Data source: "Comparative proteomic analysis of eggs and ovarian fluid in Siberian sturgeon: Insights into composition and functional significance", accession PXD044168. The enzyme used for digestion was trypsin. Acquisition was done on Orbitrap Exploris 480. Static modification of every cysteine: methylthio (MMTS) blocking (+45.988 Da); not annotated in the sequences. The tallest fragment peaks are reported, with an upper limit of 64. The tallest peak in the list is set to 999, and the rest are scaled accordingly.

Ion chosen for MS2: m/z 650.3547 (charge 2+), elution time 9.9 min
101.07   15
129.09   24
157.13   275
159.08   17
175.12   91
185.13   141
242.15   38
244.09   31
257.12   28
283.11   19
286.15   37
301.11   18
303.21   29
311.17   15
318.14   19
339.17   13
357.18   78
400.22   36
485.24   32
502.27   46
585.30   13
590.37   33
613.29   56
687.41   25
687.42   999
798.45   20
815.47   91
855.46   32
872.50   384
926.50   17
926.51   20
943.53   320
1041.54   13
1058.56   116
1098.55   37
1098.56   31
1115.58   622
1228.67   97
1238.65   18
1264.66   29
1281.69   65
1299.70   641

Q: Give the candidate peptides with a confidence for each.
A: ALGN[Deamidated]AGQPSSIKR [99%]

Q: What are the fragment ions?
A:
| m/z | ion |
|---|---|
| 175.12 | y1 |
| 303.21 | y2 |
| 590.37 | y5 |
| 687.42 | y6 |
| 815.47 | y7 |
| 872.50 | y8 |
| 943.53 | y9 |
| 1058.56 | y10 |
| 1115.58 | y11 |
| 1228.67 | y12 |
| 185.13 | b2 |
| 242.15 | b3 |
| 357.18 | b4 |
| 485.24 | b6 |
| 613.29 | b7 |
| 798.45 | y7-NH3 |
| 855.46 | y8-NH3 |
| 926.51 | y9-NH3 |
| 1041.54 | y10-NH3 |
| 1098.55 | y11-NH3 |
| 339.17 | b4-H2O |
| 157.13 | a2 |
| 585.30 | a7 |
| 1299.70 | parent |
| 244.09 | internal GN[Deamidated]A |
| 257.12 | internal AGQ |
| 301.11 | internal GN[Deamidated]AG |
| 101.07 | imm. Q |

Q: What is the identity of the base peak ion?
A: For m/z 687.42, the assignment is y6: the last 6 residues (PSSIKR), charge 1+.

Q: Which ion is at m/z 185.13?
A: m/z 185.13 is identified as b2, representing the first 2 residues (AL), charge 1+.

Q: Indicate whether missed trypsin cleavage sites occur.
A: Missed sites: 1, after K12.